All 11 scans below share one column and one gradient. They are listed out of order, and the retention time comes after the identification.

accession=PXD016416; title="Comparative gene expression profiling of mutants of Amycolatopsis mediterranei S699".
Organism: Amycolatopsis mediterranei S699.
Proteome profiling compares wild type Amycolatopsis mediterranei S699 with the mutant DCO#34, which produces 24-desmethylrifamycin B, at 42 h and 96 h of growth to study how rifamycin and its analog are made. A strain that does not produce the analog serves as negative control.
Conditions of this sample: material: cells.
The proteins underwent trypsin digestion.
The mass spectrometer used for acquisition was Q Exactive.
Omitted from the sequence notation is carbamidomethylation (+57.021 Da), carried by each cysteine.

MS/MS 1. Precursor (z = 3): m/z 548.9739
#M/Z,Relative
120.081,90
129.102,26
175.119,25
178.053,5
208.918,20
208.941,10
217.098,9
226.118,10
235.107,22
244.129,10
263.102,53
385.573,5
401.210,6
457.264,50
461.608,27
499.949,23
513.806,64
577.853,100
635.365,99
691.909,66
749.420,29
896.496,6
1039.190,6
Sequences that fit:
- FDLDKITAAIRPER [confident, 99%]
Explained peaks: 120.081 (imm. F); 175.119 (y1); 235.107 (a2); 244.129 (internal-DK); 263.102 (b2); 401.210 (y3); 457.264 (y8++); 461.608 (y12+++); 499.949 (y13+++); 513.806 (y9++); 577.853 (y10++); 635.365 (y11++); 691.909 (y12++); 749.420 (y13++); 896.496 (y8-NH3)
Recorded at 45.2 min

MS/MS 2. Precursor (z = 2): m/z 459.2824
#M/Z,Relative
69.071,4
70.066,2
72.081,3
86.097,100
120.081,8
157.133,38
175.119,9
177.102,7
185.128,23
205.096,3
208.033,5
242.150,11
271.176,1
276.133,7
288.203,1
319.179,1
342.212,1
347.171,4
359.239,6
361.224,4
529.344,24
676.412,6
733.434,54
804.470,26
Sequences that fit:
- IAGFAVALR [confident, 99%]
Explained peaks: 72.081 (imm. V); 86.097 (imm. L/I); 120.081 (imm. F); 157.133 (a2); 175.119 (y1); 177.102 (internal-GF-CO); 185.128 (b2); 205.096 (internal-GF); 242.150 (b3); 271.176 (y2-NH3); 276.133 (internal-AGF); 288.203 (y2); 342.212 (y3-NH3); 347.171 (internal-AGFA); 359.239 (y3); 529.344 (y5); 676.412 (y6); 733.434 (y7); 804.470 (y8)
Recorded at 42.9 min

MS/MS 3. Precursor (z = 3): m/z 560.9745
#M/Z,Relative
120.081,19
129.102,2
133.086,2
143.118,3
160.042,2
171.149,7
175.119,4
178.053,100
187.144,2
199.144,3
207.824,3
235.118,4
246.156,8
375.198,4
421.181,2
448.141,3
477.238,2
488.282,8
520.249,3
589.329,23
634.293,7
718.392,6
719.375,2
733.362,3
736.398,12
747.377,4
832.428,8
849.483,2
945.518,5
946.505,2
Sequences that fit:
- VVPHGEVNLFTLEAR [confident, 99%]
Explained peaks: 120.081 (imm. F); 171.149 (a2); 175.119 (y1); 199.144 (b2); 235.118 (internal-PH); 246.156 (y2); 375.198 (y3); 421.181 (internal-PHGE); 488.282 (y4); 520.249 (internal-PHGEV); 589.329 (y5); 634.293 (internal-PHGEVN); 718.392 (b7); 719.375 (y6-NH3); 736.398 (y6); 832.428 (b8); 849.483 (y7); 945.518 (b9); 946.505 (y8-NH3)
Recorded at 44.2 min

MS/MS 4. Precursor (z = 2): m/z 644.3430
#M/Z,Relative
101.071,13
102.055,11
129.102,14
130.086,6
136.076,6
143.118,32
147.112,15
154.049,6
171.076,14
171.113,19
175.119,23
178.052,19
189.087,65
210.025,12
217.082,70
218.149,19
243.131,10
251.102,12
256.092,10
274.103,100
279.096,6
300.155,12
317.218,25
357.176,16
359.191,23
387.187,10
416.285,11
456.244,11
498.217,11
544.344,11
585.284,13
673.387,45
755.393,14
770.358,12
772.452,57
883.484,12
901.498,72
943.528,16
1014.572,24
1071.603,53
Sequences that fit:
- SEGLEVEQVVAK [confident, 99%]
Explained peaks: 101.071 (imm. Q); 102.055 (imm. E); 129.102 (y1-H2O); 130.086 (y1-NH3); 143.118 (internal-GL-CO); 147.112 (y1); 171.113 (internal-GL); 189.087 (a2); 217.082 (b2); 218.149 (y2); 243.131 (internal-LE); 256.092 (b3-H2O); 274.103 (b3); 300.155 (internal-EGL); 317.218 (y3); 357.176 (internal-VEQ); 359.191 (a4); 387.187 (b4); 416.285 (y4); 456.244 (internal-VEQV); 498.217 (b5-H2O); 544.344 (y5); 673.387 (y6); 772.452 (y7); 883.484 (y8-H2O); 901.498 (y8); 1014.572 (y9); 1071.603 (y10)
Recorded at 37.1 min

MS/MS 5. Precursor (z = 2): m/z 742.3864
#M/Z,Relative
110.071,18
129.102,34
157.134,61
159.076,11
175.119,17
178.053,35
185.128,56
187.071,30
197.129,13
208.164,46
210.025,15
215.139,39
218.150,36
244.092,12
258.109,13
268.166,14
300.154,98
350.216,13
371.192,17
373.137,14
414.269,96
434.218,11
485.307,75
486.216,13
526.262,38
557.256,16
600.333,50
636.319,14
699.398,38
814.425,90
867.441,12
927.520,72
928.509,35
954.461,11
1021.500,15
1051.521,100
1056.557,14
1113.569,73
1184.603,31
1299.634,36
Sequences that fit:
- LADAGELDVDAPVAK [confident, 99%]
Explained peaks: 129.102 (y1-H2O); 157.134 (a2); 159.076 (internal-AD-CO); 185.128 (b2); 187.071 (internal-AD); 197.129 (internal-PV); 218.150 (y2); 244.092 (internal-DAG); 258.109 (internal-ADA); 268.166 (internal-APV); 300.154 (b3); 371.192 (b4); 373.137 (internal-DAGE); 414.269 (y4); 485.307 (y5); 557.256 (b6); 600.333 (y6); 699.398 (y7); 814.425 (y8); 927.520 (y9); 1056.557 (y10); 1113.569 (y11); 1184.603 (y12); 1299.634 (y13)
Recorded at 38.9 min

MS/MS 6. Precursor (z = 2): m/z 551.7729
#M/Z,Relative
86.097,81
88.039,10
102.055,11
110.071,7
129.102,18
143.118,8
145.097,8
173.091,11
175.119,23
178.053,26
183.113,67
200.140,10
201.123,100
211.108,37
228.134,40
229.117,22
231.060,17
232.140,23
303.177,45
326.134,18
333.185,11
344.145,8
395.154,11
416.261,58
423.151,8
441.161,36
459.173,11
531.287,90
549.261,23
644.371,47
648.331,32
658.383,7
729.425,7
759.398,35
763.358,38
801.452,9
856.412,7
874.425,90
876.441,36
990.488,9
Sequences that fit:
- EVDDLDIAGR [confident, 99%]
Explained peaks: 86.097 (imm. L/I); 88.039 (imm. D); 102.055 (a1); 175.119 (y1); 201.123 (a2); 211.108 (b2-H2O); 229.117 (b2); 231.060 (internal-DD); 232.140 (y2); 303.177 (y3); 326.134 (b3-H2O); 344.145 (b3); 416.261 (y4); 441.161 (b4-H2O); 459.173 (b4); 531.287 (y5); 644.371 (y6); 759.398 (y7); 856.412 (y8-H2O); 874.425 (y8)
Probably co-isolated: LNLDVTDSAR, 2+, precursor 552.29. Ions: 228.134 (b2); 333.185 (y3); 549.261 (y5); 648.331 (y6); 763.358 (y7); 876.441 (y8); 990.488 (y9)
Recorded at 35.9 min

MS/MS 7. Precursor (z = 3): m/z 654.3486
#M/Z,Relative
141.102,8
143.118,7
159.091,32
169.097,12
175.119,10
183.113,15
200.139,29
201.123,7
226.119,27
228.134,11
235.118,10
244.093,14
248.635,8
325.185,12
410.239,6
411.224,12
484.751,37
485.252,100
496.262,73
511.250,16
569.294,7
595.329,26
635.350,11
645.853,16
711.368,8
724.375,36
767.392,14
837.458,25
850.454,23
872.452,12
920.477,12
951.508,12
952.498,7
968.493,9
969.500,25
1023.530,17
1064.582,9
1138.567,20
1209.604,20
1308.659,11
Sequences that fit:
- QVVTPQVADWLEVPHSR [confident, 99%]
Explained peaks: 159.091 (imm. W); 175.119 (y1); 183.113 (internal-VT-H2O); 200.139 (a2); 201.123 (internal-VT); 226.119 (internal-PQ); 228.134 (b2); 235.118 (internal-PH); 248.635 (y4++); 325.185 (internal-PQV); 410.239 (b4-H2O); 411.224 (b4-NH3); 496.262 (y4); 511.250 (internal-PQVAD); 595.329 (y5); 635.350 (b6-H2O); 724.375 (y6); 767.392 (y13++); 837.458 (y7); 850.454 (b15++); 920.477 (b9-H2O); 1023.530 (y8); 1138.567 (y9); 1209.604 (y10); 1308.659 (y11)
Recorded at 47.8 min

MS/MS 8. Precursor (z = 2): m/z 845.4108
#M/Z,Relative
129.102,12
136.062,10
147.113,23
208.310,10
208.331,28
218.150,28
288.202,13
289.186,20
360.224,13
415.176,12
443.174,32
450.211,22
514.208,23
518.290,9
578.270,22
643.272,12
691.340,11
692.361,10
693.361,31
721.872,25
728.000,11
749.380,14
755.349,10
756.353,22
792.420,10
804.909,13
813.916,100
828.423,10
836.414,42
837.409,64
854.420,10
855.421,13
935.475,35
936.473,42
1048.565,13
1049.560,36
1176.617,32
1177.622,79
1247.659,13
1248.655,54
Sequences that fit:
- TM[Oxidation]GHAGAIVSGSSGTAAAK [probable, 90%]
Explained peaks: 129.102 (y1-H2O); 147.113 (y1); 218.150 (y2); 289.186 (y3); 360.224 (y4); 415.176 (a4); 443.174 (b4); 450.211 (b5-CH4SO); 514.208 (b5); 518.290 (y6); 578.270 (b7-CH4SO); 692.361 (y8); 749.380 (y9); 755.349 (b8); 836.414 (y10); 854.420 (b9); 935.475 (y11); 1048.565 (y12); 1176.617 (y14); 1247.659 (y15)
Recorded at 30.9 min

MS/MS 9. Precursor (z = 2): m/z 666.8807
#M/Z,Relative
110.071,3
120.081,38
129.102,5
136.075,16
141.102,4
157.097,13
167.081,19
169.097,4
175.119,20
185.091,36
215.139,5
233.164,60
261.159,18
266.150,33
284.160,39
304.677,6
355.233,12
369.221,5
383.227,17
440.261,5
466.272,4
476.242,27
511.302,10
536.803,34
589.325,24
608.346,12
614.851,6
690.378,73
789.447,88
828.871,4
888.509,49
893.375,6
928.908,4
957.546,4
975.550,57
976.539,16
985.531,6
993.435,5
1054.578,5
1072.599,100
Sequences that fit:
- IFPSVVTITAER [confident, 99%]
Explained peaks: 120.081 (imm. F); 157.097 (internal-PS-CO); 167.081 (internal-PS-H2O); 175.119 (y1); 185.091 (internal-PS); 215.139 (internal-TI); 233.164 (a2); 261.159 (b2); 266.150 (internal-PSV-H2O); 284.160 (internal-PSV); 383.227 (internal-PSVV); 476.242 (y4); 536.803 (y10++); 589.325 (y5); 690.378 (y6); 789.447 (y7); 888.509 (y8); 957.546 (y9-H2O); 975.550 (y9); 1054.578 (y10-H2O); 1072.599 (y10)
Recorded at 54.4 min

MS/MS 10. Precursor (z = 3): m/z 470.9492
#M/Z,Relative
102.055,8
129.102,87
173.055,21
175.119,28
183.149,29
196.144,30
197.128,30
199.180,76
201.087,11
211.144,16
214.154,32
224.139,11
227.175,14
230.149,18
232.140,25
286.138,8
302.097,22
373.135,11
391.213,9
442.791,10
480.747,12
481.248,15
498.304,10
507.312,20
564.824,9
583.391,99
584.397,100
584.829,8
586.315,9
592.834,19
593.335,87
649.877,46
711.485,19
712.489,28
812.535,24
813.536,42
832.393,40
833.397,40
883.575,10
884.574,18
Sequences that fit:
- ILGDEATKPLVVR [confident, 99%]
Explained peaks: 102.055 (imm. E); 175.119 (y1); 199.180 (a2); 227.175 (b2); 286.138 (internal-LGD); 302.097 (internal-GDE); 373.135 (internal-GDEA); 583.391 (y5); 592.834 (y11++); 711.485 (y6); 812.535 (y7); 883.575 (y8)
Recorded at 46.1 min

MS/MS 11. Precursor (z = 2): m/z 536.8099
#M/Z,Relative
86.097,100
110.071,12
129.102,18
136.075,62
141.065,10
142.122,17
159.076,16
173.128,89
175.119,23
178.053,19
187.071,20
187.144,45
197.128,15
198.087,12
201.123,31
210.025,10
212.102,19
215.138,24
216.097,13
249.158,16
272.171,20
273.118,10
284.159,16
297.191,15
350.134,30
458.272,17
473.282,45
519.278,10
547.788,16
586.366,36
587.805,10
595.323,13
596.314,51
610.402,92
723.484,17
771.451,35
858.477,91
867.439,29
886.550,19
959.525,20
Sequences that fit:
- LTSGQLGQLR [confident, 99%]
Explained peaks: 86.097 (imm. L/I); 175.119 (y1); 187.144 (a2); 197.128 (b2-H2O); 215.138 (b2); 273.118 (internal-SGQ); 284.159 (b3-H2O); 473.282 (y4); 586.366 (y5); 771.451 (y7); 858.477 (y8); 959.525 (y9)
Recorded at 40.1 min